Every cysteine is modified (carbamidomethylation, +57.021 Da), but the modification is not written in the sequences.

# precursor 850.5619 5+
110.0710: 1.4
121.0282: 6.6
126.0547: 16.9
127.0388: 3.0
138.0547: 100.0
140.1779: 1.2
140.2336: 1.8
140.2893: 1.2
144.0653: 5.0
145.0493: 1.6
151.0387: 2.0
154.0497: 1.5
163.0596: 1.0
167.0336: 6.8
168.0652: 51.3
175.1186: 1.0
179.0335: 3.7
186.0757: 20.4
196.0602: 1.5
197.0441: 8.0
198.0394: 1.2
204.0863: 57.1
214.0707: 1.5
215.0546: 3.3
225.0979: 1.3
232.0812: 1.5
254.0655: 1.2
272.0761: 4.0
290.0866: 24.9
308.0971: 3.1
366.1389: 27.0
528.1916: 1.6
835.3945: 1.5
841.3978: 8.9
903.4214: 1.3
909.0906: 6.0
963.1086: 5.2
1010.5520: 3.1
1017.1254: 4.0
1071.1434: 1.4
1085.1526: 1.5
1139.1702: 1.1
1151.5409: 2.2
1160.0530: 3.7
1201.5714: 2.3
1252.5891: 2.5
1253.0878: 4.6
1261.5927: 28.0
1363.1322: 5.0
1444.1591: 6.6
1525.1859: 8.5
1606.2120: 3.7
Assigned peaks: no assignments
Best candidate: none found
Observed mass: 4247.773 Da

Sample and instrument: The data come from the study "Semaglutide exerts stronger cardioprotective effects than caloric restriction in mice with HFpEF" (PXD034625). Sampled organism(s): Mus musculus. Conditions of this sample: material: blood plasma. Enzyme: trypsin. The data were collected using HCD fragmentation.